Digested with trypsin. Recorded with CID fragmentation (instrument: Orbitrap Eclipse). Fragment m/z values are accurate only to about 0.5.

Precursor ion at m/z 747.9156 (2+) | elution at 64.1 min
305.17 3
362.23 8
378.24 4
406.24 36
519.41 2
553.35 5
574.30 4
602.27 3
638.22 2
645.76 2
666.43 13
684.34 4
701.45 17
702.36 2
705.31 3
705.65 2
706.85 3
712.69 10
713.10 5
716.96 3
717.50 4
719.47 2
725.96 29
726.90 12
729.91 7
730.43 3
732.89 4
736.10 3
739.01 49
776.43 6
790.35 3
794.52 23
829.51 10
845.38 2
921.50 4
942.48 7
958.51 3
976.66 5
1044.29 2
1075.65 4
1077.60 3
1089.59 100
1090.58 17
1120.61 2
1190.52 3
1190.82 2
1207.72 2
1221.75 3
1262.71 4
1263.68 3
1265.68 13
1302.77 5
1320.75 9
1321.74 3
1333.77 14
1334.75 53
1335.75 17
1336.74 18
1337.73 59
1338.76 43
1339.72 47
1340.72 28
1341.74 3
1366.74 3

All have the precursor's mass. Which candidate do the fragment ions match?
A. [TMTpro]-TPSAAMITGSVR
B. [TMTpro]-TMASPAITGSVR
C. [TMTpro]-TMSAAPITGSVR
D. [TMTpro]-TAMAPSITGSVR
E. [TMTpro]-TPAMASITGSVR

E, sequence [TMTpro]-TPAMASITGSVR.

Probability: 99%
Fragment assignments: [(378.24, "a1+"), (406.24, "b1+"), (519.41, "y5+"), (574.30, "b3+"), (701.45, "y7-H2O+"), (705.31, "b4+"), (719.47, "y7+"), (739.01, "precursor-H2O++"), (776.43, "b5+"), (790.35, "y8+"), (845.38, "b6-H2O+"), (921.50, "y9+"), (958.51, "b7-H2O+"), (976.66, "b7+"), (1077.60, "b8+"), (1089.59, "y11+"), (1090.58, "y11+ iso1"), (1221.75, "b10+"), (1302.77, "b11-H2O+"), (1320.75, "b11+"), (1321.74, "b11+ iso1")]